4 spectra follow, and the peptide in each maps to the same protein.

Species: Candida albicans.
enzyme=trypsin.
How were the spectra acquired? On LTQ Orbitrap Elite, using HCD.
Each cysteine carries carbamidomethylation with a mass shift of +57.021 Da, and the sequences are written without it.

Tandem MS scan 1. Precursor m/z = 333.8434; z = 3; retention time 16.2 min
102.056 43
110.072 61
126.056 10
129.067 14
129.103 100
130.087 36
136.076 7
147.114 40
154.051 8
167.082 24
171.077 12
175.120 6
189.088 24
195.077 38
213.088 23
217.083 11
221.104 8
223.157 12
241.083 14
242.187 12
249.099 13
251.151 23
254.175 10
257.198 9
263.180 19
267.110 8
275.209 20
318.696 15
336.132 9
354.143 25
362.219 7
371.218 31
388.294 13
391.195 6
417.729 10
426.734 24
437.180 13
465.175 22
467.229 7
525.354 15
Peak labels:
m/z 129.103: y1-H2O
m/z 110.072: immonium H
m/z 102.056: a1
m/z 147.114: y1
m/z 130.087: y1-NH3
m/z 371.218: y6(2+)
m/z 354.143: internal SEH
m/z 189.088: internal ES-CO
m/z 426.734: y7-H2O(2+)
m/z 251.151: internal HL
m/z 275.209: y2
m/z 263.180: y4(2+)
m/z 525.354: y4
m/z 318.696: y5-H2O(2+)
m/z 241.083: b2-H2O
m/z 249.099: internal EH-H2O
m/z 388.294: y3
m/z 223.157: internal HL-CO
m/z 242.187: internal LK
m/z 217.083: internal ES
m/z 336.132: internal SEH-H2O
m/z 257.198: y2-H2O
m/z 267.110: internal EH
m/z 467.229: internal SEHL
Suggested sequence: EESEHLKK
Confidence: 99%
Close rivals: none

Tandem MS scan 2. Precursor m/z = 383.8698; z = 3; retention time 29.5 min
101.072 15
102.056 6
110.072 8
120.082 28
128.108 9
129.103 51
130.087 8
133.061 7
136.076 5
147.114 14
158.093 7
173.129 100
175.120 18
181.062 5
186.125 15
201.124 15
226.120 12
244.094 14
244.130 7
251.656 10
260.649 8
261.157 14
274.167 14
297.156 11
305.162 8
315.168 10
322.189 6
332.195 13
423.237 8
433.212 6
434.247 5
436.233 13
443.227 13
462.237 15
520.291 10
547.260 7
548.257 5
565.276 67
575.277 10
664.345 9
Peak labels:
m/z 129.103: y1-H2O
m/z 120.082: immonium F
m/z 462.237: b4
m/z 101.072: immonium Q
m/z 186.125: b2
m/z 261.157: y2
m/z 147.114: y1
m/z 332.195: y3
m/z 443.227: y4-NH3
m/z 297.156: b3-H2O
m/z 575.277: y5
m/z 315.168: b3
m/z 130.087: y1-NH3
m/z 244.130: y2-NH3
m/z 102.056: immonium E
Suggested sequence: GKEFIDQANK
Confidence: 99%
Close rivals: none

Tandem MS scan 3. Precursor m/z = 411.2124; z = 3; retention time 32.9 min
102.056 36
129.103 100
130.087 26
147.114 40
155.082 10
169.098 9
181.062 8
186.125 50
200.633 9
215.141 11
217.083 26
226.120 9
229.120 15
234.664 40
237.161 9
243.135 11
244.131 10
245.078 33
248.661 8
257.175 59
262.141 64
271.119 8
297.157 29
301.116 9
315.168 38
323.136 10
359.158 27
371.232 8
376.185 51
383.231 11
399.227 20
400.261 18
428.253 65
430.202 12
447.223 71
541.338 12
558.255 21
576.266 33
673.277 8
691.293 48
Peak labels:
m/z 129.103: y1-H2O
m/z 447.223: y4
m/z 428.253: b4
m/z 262.141: y2
m/z 376.185: y3
m/z 186.125: b2
m/z 691.293: y6
m/z 147.114: y1
m/z 315.168: b3
m/z 102.056: immonium E
m/z 576.266: y5
m/z 245.078: internal DE
m/z 297.157: b3-H2O
m/z 359.158: y3-NH3
m/z 217.083: internal DE-CO
m/z 130.087: y1-NH3
m/z 558.255: y5-H2O
m/z 400.261: a4
m/z 229.120: internal LD
m/z 541.338: b5
m/z 243.135: internal EL
m/z 215.141: internal EL-CO
m/z 244.131: y2-H2O
m/z 169.098: b2-NH3
m/z 301.116: internal AND
m/z 673.277: y6-H2O
m/z 371.232: internal KEL
Suggested sequence: GKELLDEANDK
Confidence: 99%
Close rivals: none

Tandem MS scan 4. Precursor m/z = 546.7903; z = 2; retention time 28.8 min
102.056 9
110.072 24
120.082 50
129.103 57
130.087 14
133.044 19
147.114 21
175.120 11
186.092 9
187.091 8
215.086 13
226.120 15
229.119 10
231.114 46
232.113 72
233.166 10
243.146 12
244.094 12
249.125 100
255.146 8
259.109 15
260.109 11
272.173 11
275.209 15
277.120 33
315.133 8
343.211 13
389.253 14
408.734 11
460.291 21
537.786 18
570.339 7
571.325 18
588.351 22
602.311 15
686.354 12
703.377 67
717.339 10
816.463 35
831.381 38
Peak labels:
m/z 249.125: a2
m/z 703.377: y6
m/z 129.103: y1-H2O
m/z 120.082: immonium F
m/z 816.463: y7
m/z 277.120: b2
m/z 588.351: y5
m/z 147.114: y1
m/z 460.291: y4
m/z 571.325: y5-NH3
m/z 537.786: parent-H2O(2+)
m/z 275.209: y2
m/z 259.109: b2-H2O
m/z 389.253: y3
m/z 130.087: y1-NH3
m/z 243.146: internal NK
m/z 686.354: y6-NH3
m/z 244.094: internal DQ
m/z 408.734: y7(2+)
m/z 229.119: internal ID
m/z 102.056: a1
m/z 315.133: internal DQA
Suggested sequence: EFIDQANKK
Confidence: 99%
Close rivals: none

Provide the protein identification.
Mitochondrial outer membrane protein OM14 C-terminal domain-containing protein (CAALFM_C101490WA, Q5A8Z9).

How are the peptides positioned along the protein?
EESEHLKK (28-35), GKEFIDQANK (48-57), EFIDQANKK (50-58), GKELLDEANDK (59-69).

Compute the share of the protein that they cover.
15% of the protein: 30 of 200 residues.